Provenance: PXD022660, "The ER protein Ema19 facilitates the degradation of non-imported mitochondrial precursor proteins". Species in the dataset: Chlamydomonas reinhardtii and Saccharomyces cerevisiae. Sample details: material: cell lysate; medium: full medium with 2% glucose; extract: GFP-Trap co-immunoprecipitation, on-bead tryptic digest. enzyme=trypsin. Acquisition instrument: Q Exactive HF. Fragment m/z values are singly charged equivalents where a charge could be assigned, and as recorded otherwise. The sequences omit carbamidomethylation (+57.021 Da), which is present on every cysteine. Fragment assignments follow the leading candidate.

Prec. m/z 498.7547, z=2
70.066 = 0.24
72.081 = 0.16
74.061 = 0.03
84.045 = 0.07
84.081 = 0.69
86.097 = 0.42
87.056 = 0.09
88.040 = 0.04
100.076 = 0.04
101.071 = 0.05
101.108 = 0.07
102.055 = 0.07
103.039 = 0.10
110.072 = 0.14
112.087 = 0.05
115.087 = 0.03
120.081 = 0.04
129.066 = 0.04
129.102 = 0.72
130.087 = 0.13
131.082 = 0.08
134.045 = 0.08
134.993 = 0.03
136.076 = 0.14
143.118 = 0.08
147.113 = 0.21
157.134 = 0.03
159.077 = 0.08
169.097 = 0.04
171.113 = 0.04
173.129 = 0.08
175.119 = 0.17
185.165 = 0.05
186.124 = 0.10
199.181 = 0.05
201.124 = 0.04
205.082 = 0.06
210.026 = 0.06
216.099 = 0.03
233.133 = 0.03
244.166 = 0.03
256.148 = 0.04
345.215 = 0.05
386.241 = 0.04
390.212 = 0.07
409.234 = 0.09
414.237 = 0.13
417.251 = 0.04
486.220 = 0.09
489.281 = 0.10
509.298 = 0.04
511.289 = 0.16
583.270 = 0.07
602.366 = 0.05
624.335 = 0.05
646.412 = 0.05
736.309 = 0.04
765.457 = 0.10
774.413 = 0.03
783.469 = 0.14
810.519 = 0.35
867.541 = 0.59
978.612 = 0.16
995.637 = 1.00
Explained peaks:
y(1) +D: 134.045
y(2) +A: 205.082
y(5) +PPS: 486.220
y(6) +P: 583.270
b(4): 414.237
b(5) +P: 511.289
b(5)++: 256.148
b(8)-H2O: 774.413
a(1): 101.108
a(4): 386.241
imm P: 70.066
imm V: 72.081
imm K-NH3: 84.081
imm D: 88.040
Ranking:
1. KADVPPPSAD	0.55
2. other	0.45